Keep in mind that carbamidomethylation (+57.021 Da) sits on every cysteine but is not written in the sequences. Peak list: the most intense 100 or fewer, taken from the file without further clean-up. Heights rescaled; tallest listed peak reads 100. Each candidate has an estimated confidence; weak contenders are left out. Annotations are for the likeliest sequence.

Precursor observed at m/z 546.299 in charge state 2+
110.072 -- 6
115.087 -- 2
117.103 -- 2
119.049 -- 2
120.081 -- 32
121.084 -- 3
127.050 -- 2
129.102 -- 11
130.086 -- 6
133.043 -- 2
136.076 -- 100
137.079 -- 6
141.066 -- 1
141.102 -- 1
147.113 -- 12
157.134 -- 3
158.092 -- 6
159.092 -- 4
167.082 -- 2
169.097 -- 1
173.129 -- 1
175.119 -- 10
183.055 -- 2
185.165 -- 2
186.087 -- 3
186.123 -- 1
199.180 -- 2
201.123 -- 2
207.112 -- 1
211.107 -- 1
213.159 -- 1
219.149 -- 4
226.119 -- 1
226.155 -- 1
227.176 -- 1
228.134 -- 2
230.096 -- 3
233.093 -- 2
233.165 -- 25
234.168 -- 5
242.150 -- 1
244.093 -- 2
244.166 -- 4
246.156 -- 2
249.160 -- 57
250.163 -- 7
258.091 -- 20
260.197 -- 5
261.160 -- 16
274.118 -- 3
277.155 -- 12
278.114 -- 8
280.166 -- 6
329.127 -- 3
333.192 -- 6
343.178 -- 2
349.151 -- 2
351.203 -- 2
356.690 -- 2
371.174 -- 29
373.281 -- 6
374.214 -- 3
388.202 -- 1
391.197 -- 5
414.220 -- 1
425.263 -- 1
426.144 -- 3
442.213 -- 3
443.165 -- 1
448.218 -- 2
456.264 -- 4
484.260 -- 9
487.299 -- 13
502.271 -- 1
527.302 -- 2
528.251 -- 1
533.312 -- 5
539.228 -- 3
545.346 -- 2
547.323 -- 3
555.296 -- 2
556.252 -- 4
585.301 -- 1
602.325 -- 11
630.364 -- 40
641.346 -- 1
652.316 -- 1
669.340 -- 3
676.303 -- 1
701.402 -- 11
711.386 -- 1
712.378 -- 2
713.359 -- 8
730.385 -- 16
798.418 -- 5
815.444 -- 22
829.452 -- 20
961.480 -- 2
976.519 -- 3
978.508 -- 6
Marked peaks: 136.076 imm Y | 249.160 a2 | 630.364 y5 | 371.174 int. PCL | 815.444 y7 | 258.091 int. PC | 277.155 b2 | 147.113 y1 | 701.402 y6 | 129.102 y1-H2O | 484.260 int. PCLL | 278.114 int. YN | 250.163 a2+i | 137.079 imm Y+i | 130.086 y1-NH3 | 373.281 y3 | 978.508 y8 | 158.092 int. NA-CO | 798.418 y7-NH3 | 260.197 y2 | 391.197 b3 | 533.312 y4 | 329.127 int. APC | 230.096 int. PC-CO | 442.213 int. APCL | 186.087 int. NA | 349.151 int. YNA | 961.480 y8-NH3 | 133.043 imm C(cam) | 351.203 y6²⁺ | 199.180 int. LL-CO | 169.097 int. AP | 227.176 int. LL | 141.102 int. AP-CO
Hits: {"LYNAPCLLK": "99%"}
PTMs: only the fixed ones; Calculated monoisotopic mass: 1090.5845 Da; Matched intensity: 60%; Backbone bonds with an ion: 8 of 8; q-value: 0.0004; Measured neutral mass: 1090.583 Da

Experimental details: The study's record names Spodoptera frugiperda and Trichoplusia ni. Recorded for this sample: strain: Sf21; material: cells; extract: tryptic peptides, high pH reversed-phase prefractionated; method: MaxQuant Andromeda peak list, HCD FTMS. Digest: trypsin. Fragment m/z values are singly charged equivalents where a charge could be assigned, and as recorded otherwise.